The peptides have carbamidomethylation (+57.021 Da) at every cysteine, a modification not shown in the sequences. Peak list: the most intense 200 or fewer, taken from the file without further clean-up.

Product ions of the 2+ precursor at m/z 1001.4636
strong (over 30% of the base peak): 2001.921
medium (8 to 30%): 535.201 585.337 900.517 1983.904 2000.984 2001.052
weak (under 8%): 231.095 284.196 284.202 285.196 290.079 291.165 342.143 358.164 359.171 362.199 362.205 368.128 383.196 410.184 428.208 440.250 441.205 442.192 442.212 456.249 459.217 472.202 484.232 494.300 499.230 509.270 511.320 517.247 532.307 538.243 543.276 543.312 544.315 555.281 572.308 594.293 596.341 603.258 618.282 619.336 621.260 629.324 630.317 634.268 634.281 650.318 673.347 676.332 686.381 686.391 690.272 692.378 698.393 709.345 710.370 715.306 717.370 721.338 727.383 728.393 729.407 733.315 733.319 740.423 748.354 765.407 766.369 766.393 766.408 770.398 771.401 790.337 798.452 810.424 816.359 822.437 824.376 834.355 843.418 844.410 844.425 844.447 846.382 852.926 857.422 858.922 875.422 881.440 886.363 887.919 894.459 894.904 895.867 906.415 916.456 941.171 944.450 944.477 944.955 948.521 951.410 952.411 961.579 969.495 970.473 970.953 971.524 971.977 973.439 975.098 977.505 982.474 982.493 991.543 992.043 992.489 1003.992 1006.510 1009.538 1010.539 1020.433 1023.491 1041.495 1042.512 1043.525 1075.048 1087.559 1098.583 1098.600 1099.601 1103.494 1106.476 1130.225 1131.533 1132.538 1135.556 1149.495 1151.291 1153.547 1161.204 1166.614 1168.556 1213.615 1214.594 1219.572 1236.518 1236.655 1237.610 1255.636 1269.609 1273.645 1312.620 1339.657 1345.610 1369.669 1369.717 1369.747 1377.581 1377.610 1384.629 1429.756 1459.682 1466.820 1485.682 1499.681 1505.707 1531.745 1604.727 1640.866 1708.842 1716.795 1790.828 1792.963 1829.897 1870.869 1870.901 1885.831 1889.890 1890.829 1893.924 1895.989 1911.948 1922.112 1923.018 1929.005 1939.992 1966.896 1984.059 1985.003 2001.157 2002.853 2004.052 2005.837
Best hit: NPFTGTDTWTDFSGIASGK [highly likely]
PTMs: none | Molecular formula: C89H128N22O31 | Calculated monoisotopic mass: 2000.9116 Da | Precursor mass error: +0.5 ppm | Backbone bonds with an ion: 14 of 18 | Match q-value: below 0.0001 | Source protein: Alpha-amylase (D1632_16095, A0A3M7LA46) | Residues: 181-199 | Neutral mass: 2000.913 Da
Labelled peaks:
291.165: y3
362.205: y4
532.307: y6
619.336: y7
766.393: y8
881.440: y9
982.493: y10
1168.556: y11
1269.609: y12
1384.629: y13
1485.682: y14
1790.828: y17
944.450: y18^2
359.171: b3
517.247: b5
618.282: b6
733.315: b7
834.355: b8
1020.433: b9
1236.518: b11
1870.869: y18-17
342.143: b3-17
442.212: b4-18
499.230: b5-18
715.306: b7-18
816.359: b8-18
1103.494: b10-18
2001.921: prec
944.955: y18^2 isotope

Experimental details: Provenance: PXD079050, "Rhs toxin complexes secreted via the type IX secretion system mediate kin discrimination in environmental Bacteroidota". Origin (species): Chryseobacterium nematophagum. The sample: material: culture supernatant (secreted proteins); time: overnight culture; extract: TCA precipitation. Peptides were produced with trypsin as the protease. The instrument was timsTOF HT.